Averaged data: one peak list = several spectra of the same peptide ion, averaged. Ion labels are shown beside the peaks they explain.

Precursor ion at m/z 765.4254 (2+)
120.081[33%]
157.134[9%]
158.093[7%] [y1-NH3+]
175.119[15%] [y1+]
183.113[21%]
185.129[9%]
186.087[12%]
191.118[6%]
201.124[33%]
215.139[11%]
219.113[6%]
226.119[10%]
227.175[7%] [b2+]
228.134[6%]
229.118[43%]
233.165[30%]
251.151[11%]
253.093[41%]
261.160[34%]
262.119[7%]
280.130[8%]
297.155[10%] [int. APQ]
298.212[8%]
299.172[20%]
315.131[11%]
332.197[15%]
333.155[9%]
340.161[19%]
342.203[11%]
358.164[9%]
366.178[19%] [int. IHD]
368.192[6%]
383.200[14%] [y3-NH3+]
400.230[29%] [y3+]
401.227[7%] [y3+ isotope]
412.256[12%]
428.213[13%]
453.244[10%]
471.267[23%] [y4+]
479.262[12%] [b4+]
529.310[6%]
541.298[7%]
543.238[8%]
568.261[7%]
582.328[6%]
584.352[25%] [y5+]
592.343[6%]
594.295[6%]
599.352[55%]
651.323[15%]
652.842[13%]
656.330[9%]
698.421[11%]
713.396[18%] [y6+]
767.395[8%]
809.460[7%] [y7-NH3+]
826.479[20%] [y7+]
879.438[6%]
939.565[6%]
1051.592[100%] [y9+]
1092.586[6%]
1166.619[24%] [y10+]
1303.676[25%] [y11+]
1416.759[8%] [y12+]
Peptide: LIHDPQLELAPQR (prob. 0.99)
Calculated monoisotopic mass: 1528.8362 Da
Matched intensity: 36%
Cleavages seen: 10 of 12
Taxon: Escherichia coli

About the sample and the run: This one is from Escherichia coli. Fragmented by HCD.